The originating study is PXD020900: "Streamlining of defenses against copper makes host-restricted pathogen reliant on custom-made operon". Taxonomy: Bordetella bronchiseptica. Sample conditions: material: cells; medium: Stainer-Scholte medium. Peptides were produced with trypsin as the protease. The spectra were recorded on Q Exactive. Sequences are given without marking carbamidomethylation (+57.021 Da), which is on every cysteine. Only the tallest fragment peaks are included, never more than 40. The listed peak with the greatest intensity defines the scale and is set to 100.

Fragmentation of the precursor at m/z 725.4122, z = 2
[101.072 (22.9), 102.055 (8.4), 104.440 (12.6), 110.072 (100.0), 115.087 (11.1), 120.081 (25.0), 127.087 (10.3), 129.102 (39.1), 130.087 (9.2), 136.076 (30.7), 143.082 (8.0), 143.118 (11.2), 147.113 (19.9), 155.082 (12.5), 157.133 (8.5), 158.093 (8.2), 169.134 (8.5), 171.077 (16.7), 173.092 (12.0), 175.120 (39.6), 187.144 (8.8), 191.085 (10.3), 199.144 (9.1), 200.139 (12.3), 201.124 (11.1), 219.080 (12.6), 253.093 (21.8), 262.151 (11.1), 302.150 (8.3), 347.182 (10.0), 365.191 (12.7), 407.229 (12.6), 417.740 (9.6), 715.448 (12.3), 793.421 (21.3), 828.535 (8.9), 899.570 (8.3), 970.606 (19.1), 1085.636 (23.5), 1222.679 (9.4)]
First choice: NLHDAALAELVKR, secure, 99%
Modifications: none
Calculated mass: 1448.8100 Da
Precursor mass error: -0.1 ppm
Matched intensity: 39%
Backbone bonds with an ion: 6 of 12
Protein match: Aspartate--tRNA(Asp/Asn) ligase (aspS, Q7WR42)
Taxon: Bordetella bronchiseptica
Neutral mass: 1448.810 Da
Order not shown by the fragments: N1-H3, A8-K12
Annotation:
m/z 102.055: immonium E
m/z 110.072: immonium H
m/z 158.093: y1-NH3
m/z 175.120: y1
m/z 200.139: a2
m/z 347.182: b3-H2O
m/z 365.191: b3
m/z 715.448: y6
m/z 828.535: y7
m/z 899.570: y8
m/z 970.606: y9
m/z 1085.636: y10